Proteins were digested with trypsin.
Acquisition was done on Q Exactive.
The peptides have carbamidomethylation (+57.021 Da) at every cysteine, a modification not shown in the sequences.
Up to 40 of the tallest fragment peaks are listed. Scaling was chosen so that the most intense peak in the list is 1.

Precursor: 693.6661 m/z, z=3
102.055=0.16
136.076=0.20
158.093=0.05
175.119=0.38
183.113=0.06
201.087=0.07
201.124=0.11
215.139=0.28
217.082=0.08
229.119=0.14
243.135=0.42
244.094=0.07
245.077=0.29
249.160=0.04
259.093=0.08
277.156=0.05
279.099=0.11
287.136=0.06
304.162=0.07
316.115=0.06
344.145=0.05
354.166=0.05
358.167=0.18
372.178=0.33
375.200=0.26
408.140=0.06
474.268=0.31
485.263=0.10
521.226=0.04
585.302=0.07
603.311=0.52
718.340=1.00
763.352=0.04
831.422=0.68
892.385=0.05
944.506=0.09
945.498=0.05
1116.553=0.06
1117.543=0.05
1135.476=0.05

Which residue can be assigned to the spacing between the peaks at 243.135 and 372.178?
The gap equals 129.043 and corresponds to glutamate (E), which has a residue mass of 129.043.

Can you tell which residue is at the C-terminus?
R (arginine).

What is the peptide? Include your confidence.
#1 LEELYDEAGDILDEVAER (prob. 0.99)

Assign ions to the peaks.
| m/z | ion |
|---|---|
| 102.055 | E immonium |
| 136.076 | Y immonium |
| 158.093 | y1-NH3 |
| 175.119 | y1 |
| 201.087 | internal-EA |
| 201.124 | internal-DI-CO |
| 215.139 | a2 |
| 217.082 | internal-DE-CO |
| 229.119 | internal-DI |
| 243.135 | b2 |
| 244.094 | internal-AGD |
| 245.077 | internal-DE |
| 249.160 | internal-LY-CO |
| 259.093 | internal-EE |
| 277.156 | internal-LY |
| 279.099 | internal-YD |
| 287.136 | y2-NH3 |
| 304.162 | y2 |
| 316.115 | internal-DEA |
| 344.145 | internal-DEV |
| 354.166 | b3-H2O |
| 372.178 | b3 |
| 375.200 | y3 |
| 408.140 | internal-YDE |
| 474.268 | y4 |
| 485.263 | b4 |
| 521.226 | internal-ELYD |
| 585.302 | y5-H2O |
| 603.311 | y5 |
| 718.340 | y6 |
| 763.352 | b6 |
| 831.422 | y7 |
| 944.506 | y8 |
| 1116.553 | y10 |
| 1135.476 | b10 |

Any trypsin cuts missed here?
No site was missed.

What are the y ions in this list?
y1, y2, y3, y4, y5, y6, y7, y8 and y10.